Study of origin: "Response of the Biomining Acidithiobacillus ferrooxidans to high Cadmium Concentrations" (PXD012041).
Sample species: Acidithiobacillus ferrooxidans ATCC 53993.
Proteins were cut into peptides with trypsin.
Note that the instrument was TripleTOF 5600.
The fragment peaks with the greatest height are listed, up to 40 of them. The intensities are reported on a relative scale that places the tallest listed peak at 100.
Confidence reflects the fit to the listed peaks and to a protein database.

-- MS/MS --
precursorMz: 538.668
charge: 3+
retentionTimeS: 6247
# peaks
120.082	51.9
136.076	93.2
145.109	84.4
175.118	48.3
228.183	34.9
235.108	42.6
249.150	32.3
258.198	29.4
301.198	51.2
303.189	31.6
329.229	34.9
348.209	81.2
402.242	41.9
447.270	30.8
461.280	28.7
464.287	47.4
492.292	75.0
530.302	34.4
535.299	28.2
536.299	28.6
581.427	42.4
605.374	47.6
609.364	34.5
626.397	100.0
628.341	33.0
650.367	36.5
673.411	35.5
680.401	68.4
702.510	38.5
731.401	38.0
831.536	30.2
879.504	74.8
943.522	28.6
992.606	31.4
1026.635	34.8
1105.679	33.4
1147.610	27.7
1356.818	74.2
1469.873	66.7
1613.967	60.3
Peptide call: [+144.1021]-IAYLINRPILQR, 99%
Share of listed intensity explained: 39%
Bond coverage: 6 of 11
Protein match: Phosphate acyltransferase (plsX, A0A2W1JZQ8)
Protein's organism: Acidithiobacillus ferrooxidans
Stretches of unproven order: I5-R7, P8-Q11
Peaks accounted for: y1 (175.118) | y5 (626.397) | y11 (1356.818) | b2 (329.229) | b3 (492.292) | b4 (605.374) | y5-NH3 (609.364) | y7-NH3 (879.504) | y8-NH3 (992.606) | y9-NH3 (1105.679) | imm Y (136.076) | intact tag (145.109)